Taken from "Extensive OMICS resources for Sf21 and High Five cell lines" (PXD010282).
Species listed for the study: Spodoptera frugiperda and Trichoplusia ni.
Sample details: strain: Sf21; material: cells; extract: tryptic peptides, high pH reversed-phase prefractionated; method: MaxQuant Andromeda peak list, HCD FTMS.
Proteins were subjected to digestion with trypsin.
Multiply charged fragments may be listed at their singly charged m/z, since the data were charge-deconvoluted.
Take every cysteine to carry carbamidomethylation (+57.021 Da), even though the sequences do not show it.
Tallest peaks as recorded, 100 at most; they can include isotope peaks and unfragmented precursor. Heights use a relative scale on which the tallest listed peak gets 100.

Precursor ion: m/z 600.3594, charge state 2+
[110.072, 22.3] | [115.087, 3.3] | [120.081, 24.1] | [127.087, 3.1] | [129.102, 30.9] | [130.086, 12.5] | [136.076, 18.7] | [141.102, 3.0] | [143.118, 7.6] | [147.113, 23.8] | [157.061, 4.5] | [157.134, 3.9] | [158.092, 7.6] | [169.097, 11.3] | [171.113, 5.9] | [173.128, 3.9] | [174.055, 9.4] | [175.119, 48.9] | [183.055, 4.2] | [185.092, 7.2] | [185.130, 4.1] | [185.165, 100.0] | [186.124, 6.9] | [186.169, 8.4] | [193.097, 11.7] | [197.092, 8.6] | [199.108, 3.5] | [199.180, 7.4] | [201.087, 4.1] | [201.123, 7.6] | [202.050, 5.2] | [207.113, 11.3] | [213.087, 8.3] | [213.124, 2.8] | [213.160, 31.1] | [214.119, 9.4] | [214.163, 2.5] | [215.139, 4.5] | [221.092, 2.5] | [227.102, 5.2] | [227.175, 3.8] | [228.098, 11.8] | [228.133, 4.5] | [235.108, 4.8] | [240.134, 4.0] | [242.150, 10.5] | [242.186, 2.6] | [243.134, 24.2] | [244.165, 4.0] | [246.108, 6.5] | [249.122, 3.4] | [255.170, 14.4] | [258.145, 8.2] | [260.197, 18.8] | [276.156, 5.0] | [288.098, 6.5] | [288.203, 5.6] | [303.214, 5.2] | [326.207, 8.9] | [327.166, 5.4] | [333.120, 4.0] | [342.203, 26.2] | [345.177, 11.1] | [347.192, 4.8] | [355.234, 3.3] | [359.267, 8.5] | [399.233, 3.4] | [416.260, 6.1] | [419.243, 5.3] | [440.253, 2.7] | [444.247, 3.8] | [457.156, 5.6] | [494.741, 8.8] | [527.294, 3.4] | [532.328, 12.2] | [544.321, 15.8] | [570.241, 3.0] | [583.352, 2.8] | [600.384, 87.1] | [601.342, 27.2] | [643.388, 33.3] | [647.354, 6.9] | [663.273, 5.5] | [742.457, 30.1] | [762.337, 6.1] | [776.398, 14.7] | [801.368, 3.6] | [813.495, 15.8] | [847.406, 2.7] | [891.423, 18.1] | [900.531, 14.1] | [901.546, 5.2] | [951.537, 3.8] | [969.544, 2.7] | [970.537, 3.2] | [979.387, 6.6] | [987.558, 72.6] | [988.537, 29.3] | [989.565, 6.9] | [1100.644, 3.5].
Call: VISSAVVQQLR, near certain
PTMs: none
Molecular formula: C52H94N16O16
Theoretical neutral mass: 1198.7034 Da
Matched intensity: 38%
Residues the ladder does not order: none
What each peak is: y1 (175.12), y2 (288.20), y3 (416.26), y4 (544.32), y5 (643.39), y6 (742.46), y7 (813.50), y8 (900.53), y9 (987.56), y10 (1100.64), b2 (213.16), y1-NH3 (158.09), y3-NH3 (399.23), y4-NH3 (527.29), y9-H2O (969.54), y9-NH3 (970.54), b5-H2O (440.25), a2 (185.17), internal SSA-H2O (228.10), internal SAV-H2O (240.13), internal SSA (246.11), internal SAV (258.15), internal SSAV (345.18), a2 isotope (186.17), b2 isotope (214.16)